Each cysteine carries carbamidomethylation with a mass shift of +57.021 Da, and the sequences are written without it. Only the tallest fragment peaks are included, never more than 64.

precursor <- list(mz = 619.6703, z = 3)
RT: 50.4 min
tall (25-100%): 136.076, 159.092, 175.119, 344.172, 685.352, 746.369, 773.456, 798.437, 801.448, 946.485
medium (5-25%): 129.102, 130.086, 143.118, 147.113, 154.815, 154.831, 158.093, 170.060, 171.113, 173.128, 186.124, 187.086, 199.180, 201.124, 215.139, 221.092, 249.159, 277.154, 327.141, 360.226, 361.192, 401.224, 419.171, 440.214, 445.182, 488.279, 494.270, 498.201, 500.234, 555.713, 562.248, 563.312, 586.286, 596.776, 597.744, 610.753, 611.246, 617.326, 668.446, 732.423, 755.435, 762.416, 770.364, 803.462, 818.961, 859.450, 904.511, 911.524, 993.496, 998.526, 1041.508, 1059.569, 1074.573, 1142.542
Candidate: GKGVDEVIISLEEQNVK (99%)
Share of listed intensity explained: 29%
Bonds covered: 11 of 16
Protein match: Copper transport protein ATOX1 (PSYICH_LOCUS1878, A0A9P0G3G7)
Organism: Psylliodes chrysocephalus
Identified fragments: {"129.10": "y1-H2O", "130.09": "y1-NH3", "147.11": "y1", "186.12": "b2", "360.23": "y3", "440.21": "b5-NH3", "488.28": "y4", "500.23": "LEEQ internal", "586.29": "b6", "617.33": "y5", "685.35": "b7", "746.37": "y6", "798.44": "b8", "859.45": "y7", "911.52": "b9", "946.49": "y8", "1059.57": "y9"}

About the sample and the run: Biological source: Psylliodes chrysocephalus. Conditions of this sample: material: whole body, adult females (pool of 4). The peptides come from proteins digested with trypsin. Acquired on Q Exactive with HCD.